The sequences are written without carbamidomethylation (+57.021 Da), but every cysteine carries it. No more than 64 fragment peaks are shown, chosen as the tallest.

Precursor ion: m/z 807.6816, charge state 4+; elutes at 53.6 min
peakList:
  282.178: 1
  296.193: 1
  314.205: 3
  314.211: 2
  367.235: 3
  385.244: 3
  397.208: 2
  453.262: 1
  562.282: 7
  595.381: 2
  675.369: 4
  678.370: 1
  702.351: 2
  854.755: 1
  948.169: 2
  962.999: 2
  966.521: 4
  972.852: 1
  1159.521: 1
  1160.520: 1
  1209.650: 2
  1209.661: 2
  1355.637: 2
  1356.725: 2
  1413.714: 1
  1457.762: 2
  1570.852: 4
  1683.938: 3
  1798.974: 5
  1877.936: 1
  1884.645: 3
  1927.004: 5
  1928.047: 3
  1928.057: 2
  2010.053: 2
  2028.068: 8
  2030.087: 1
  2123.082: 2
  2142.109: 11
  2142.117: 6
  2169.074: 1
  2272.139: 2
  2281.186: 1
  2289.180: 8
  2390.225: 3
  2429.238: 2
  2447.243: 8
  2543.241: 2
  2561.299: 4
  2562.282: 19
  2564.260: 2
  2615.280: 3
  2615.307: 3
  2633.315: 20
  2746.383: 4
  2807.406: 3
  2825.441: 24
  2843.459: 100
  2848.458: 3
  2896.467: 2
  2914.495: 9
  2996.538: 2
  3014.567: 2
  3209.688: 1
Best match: LVTAPLAN(+0.98)GTFNTQDLTLFKDYKLPSSSGK
Confidence: 0.90
Other possibilities: LVTAPLANGTFNTQDLTLFKDYKLPSSSGK as its M+1 isotope [0.10]
The 1 Da shift has two readings: isotope or deamidation.
Modifications: deamidation on N8 | Elemental formula: C146H231N35O47 | Calculated monoisotopic mass: 3226.6762 Da | Error: +6.5 ppm | Intensity explained: 81% | Cleavages seen: 19 of 29 | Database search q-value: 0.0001
Ion assignments, assuming the first: y6 562.282, y7 675.369, y9 966.521, y11 1209.650, y12 1356.725, y14 1570.852, y15 1683.938, y16 1798.974, y17 1927.004, y18 2028.068, y19 2142.109, y20 2289.180, y21 2390.225, y22 2447.243, y23 2562.282, y23^3 854.755, y24 2633.315, y25 2746.383, y26 2843.459, y27 2914.495, y27^2 1457.762, b3 314.205, b4 385.244, b6 595.381, y18-H2O 2010.053, y20-NH3 2272.139, y22-H2O 2429.238, y24-H2O 2615.307, y26-H2O 2825.441, y26-NH3^2 1413.714, y27-H2O 2896.467, b3-H2O 296.193, b4-H2O 367.235, int. PLAN(+0.98) 397.208

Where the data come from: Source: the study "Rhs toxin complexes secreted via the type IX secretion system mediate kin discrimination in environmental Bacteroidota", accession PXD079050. Sample organism: Chryseobacterium nematophagum. Sample conditions: material: culture supernatant (secreted proteins); genotype: wild type; time: overnight culture; extract: TCA precipitation. Digested with trypsin. Note that the instrument was timsTOF HT.